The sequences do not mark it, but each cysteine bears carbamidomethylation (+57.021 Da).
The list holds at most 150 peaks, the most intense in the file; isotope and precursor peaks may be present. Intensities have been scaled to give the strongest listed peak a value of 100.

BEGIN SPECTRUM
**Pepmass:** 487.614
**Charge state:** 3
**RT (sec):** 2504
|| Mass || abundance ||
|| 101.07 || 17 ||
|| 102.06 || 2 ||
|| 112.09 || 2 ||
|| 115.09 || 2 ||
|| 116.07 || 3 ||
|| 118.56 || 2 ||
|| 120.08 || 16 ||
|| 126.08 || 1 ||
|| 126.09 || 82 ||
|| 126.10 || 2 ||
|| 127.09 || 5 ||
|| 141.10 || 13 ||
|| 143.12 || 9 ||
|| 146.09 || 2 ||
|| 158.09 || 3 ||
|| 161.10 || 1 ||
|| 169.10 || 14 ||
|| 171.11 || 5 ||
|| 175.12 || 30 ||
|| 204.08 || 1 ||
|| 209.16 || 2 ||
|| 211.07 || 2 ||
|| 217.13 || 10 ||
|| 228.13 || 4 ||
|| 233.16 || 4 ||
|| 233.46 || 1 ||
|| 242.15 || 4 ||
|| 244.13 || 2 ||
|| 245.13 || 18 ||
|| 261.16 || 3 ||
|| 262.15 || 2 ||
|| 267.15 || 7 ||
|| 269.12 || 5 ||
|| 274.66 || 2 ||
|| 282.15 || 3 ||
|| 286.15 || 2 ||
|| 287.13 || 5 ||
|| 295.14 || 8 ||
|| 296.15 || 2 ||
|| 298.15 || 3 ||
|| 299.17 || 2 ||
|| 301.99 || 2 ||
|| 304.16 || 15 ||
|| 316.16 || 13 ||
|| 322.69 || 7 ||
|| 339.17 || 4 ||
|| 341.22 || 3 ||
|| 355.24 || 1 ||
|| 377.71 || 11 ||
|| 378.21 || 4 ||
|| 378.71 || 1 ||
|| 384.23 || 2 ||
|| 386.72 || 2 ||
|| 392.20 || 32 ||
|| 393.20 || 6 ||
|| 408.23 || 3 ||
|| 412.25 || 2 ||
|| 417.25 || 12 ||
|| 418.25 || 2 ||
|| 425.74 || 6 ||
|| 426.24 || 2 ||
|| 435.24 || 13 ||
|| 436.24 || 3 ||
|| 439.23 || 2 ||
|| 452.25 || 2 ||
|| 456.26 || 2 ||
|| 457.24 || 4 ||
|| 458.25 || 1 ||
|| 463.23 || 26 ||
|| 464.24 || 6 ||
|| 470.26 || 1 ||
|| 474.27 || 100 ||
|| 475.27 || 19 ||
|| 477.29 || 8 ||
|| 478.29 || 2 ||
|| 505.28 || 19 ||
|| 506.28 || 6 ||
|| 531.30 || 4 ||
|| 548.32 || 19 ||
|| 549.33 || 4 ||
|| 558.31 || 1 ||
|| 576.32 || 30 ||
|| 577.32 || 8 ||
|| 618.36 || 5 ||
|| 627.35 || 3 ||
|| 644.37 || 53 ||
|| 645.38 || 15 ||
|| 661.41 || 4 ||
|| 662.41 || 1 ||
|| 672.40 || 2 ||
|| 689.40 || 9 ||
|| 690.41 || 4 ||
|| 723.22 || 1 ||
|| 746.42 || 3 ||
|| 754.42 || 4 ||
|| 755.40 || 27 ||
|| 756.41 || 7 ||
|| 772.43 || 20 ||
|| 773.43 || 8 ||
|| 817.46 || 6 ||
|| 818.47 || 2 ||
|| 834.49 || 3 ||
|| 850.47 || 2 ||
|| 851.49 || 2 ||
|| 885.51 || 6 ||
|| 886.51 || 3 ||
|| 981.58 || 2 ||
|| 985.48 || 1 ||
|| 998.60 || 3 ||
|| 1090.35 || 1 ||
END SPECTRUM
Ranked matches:
* APFFIIQK(ac)GLER, 99%
Modified residues: acetylation on K8
Molecular formula: C70H109N17O17
Monoisotopic mass: 1459.8187 Da
Matched intensity: 91%
Bond coverage: 10 of 11
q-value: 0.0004
Residues the ladder does not order: A1-P2
Ion assignments: 101.07 (Imm-Q), 102.06 (Imm-E), 112.09 (Imm-R-17), 120.08 (Imm-F), 126.09 (Imm-K(ac)-17), 127.09 (Imm-K(ac)-17 isotope), 141.10 (a2), 143.12 (Imm-K(ac)), 158.09 (y1-17), 169.10 (b2), 171.11 (int(GL)), 175.12 (y1), 217.13 (int(PF-28)), 228.13 (int(K(ac)G)), 233.16 (int(FI-28)), 242.15 (int(IQ)), 245.13 (int(PF)), 261.16 (int(FI)), 267.15 (int(FF-28)), 286.15 (y2-18), 287.13 (y2-17), 295.14 (int(FF)), 296.15 (int(FF) isotope), 298.15 (b3-18), 299.17 (int(QK(ac))), 304.16 (y2), 316.16 (b3), 322.69 (y5^2), 341.22 (int(K(ac)GL)), 355.24 (int(IIQ)), 377.71 (y6-18^2), 378.21 (y6-18^2 isotope), 386.72 (y6^2), 392.20 (int(PFF)), 393.20 (int(PFF) isotope), 408.23 (int(FFI)), 417.25 (y3), 418.25 (y3 isotope), 435.24 (a4), 436.24 (a4 isotope), 456.26 (y4-18), 457.24 (y4-17), 458.25 (y4-17 isotope), 463.23 (b4), 464.24 (b4 isotope), 470.26 (int(K(ac)GLE)), 474.27 (y4), 475.27 (y4 isotope), 505.28 (int(PFFI)), 506.28 (int(PFFI) isotope), 548.32 (a5), 549.33 (a5 isotope), 558.31 (b5-18), 576.32 (b5), 577.32 (b5 isotope), 618.36 (int(PFFII)), 627.35 (y5-17), 644.37 (y5), 645.38 (y5 isotope), 661.41 (a6), 662.41 (a6 isotope), 689.40 (b6), 690.41 (b6 isotope), 746.42 (int(PFFIIQ)), 754.42 (y6-18), 755.40 (y6-17), 756.41 (y6-17 isotope), 772.43 (y6), 773.43 (y6 isotope), 817.46 (b7), 818.47 (b7 isotope), 885.51 (y7), 886.51 (y7 isotope), 981.58 (y8-17), 998.60 (y8)

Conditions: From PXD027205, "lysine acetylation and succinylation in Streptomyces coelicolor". This one is from Streptomyces coelicolor. Sample details: strain: M145; material: mycelium cells; medium: TSB with 50 mM glucose; time: log phase, 2 days. Peptides were generated by digestion with trypsin. Fragmentation by HCD; spectra measured on Q Exactive HF-X.